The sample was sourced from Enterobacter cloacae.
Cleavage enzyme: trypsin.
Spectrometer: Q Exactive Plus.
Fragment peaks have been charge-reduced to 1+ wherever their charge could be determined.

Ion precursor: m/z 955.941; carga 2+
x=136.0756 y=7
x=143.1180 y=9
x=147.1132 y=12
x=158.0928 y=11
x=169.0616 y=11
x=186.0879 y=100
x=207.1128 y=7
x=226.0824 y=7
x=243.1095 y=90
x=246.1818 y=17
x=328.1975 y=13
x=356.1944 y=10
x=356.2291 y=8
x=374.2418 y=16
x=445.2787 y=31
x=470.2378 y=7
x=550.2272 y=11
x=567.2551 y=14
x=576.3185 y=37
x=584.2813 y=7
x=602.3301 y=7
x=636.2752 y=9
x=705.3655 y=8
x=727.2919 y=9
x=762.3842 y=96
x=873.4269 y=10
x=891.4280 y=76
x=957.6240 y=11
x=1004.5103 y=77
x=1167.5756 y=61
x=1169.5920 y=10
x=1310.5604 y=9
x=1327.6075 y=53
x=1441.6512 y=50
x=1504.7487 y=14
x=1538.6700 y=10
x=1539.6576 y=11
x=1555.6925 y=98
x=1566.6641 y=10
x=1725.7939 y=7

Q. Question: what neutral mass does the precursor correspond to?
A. Take the m/z, subtract 1.00728, multiply what remains by 2, and you get 1909.867 Da.

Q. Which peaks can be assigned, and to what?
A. y1 +K (147.1132) | y2 +V (246.1818) | y3 +Q (374.2418) | y4 +A (445.2787) | y5 +M (576.3185) | y6 +E (705.3655) | y7 +G (762.3842) | y8 +E (891.4280) | y9 +L (1004.5103) | y10 +Y (1167.5756) | y11 +C(+57.02) (1327.6075) | y12 +N (1441.6512) | y13 +N (1555.6925) | y15 +GI (1725.7939) | b2 +NA (186.0879) | b3 +G (243.1095) | b4 +I (356.1944) | b5 +N (470.2378) | b6 +N (584.2813) | y3-H2O (356.2291) | y13-NH3 (1538.6700) | b2-NH3 (169.0616) | b3-NH3 (226.0824) | b6-NH3 (567.2551) | b7-NH3 (727.2919) | a2 (158.0928) | a4 (328.1975) | immonium Y (136.0756) | y13-NH3 13C (1539.6576)

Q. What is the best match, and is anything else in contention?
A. {"NAGINNC(+57.02)YLEGEMAQVK": "99%"}